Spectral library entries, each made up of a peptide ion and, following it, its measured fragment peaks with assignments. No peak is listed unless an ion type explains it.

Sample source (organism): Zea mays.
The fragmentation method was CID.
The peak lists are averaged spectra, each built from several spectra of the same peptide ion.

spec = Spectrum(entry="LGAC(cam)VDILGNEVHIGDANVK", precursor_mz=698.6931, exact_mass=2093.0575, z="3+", mzs=[402.174, 598.296, 603.302, 616.266, 618.302, 626.808, 683.350, 716.384, 739.889, 740.392, 797.404, 846.938, 853.438, 854.452, 926.952, 952.507, 962.470, 990.981], intensities=[14, 7, 39, 27, 18, 51, 51, 17, 22, 24, 100, 62, 39, 15, 24, 17, 18, 31], annotation=["b4", "y11^2", "y6", "b6", "y17^3", "y12^2", "y13^2", "y7", "y14^2", "y14^2 isotope", "y15^2", "y16^2", "y8", "y8 isotope", "y17^2", "y9", "y18^2", "y19^2"])
Chance of being right: 99%